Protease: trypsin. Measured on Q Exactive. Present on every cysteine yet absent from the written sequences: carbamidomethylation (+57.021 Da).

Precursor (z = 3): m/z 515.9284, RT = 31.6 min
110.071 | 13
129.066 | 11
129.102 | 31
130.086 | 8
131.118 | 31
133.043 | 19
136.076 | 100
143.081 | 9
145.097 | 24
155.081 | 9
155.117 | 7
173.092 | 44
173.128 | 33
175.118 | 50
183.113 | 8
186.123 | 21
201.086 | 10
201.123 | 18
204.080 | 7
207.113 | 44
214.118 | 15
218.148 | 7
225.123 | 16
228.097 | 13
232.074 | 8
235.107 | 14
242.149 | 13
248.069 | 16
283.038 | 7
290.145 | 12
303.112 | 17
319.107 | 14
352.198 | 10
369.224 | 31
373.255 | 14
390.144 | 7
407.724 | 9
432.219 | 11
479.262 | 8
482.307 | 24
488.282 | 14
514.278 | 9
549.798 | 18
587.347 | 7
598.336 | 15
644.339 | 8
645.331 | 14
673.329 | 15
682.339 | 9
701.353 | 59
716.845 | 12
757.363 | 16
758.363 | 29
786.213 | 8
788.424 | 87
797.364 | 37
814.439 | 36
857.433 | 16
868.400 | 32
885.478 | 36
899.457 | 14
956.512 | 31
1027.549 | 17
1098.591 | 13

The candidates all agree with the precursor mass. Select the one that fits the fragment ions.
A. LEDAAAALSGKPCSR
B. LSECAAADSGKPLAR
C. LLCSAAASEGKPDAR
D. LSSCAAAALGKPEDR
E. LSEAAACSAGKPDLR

Which one? D, LSSCAAAALGKPEDR.

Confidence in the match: 99%
Peak identities:
ion	m/z
y6	701.353
y1	175.118
y7	814.439
y8	885.478
a2	173.128
y9	956.512
immonium C(cam)	133.043
y11^2+	549.798
b2	201.123
y10	1027.549
int. CAA	303.112
int. AAA	214.118
y13^2+	673.329
int. SCA	319.107
y11	1098.591
int. ALG	242.149
y14^2+	716.845
y2	290.145
y10^2+	514.278
y7^2+	407.724
b2-H2O	183.113
y5	644.339
int. SCAA	390.144